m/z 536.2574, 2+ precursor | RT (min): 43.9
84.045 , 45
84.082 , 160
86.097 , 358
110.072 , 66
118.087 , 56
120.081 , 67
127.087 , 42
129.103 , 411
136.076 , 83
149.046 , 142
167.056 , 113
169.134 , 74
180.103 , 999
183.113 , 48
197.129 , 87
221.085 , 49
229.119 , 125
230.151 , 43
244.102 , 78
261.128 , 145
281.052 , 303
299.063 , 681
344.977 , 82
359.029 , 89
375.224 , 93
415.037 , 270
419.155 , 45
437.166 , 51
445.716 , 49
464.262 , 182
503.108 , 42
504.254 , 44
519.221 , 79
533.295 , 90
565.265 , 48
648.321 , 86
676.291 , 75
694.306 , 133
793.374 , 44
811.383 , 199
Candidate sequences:
1) LM(ox)YDGTKEV (secure, 99%)
Formula: C46H74N10O17S
Monoisotopic mass: 1070.4954 Da
Precursor mass error: +4.5 ppm
Explained intensity: 28%
Backbone bonds with an ion: 5 of 8
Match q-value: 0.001
From protein: Interferon regulatory factor 6 (IRF6, O14896)
Location: 95-103
Observed mass: 1070.500 Da
What each peak is: 118.087: y_1, 375.224: y_3, 533.295: y_5, 648.321: y_6, 811.383: y_7, 261.128: b_2, 229.119: y_2-H2O, 793.374: y_7-H2O, 197.129: b_2-CH4SO, 504.254: parent-CH4SO 2+, 437.166: internal YDGT, 84.045: imm. E-H2O, 84.082: imm. K-NH3, 86.097: imm. L/I, 136.076: imm. Y

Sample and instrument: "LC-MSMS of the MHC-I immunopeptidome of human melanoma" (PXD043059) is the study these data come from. The sample was taken from Homo sapiens. Sample details: extract: MHC class I immunoprecipitated peptides. The peptides were not produced by a protease digestion step. The mass spectrometer used for acquisition was orbitrap.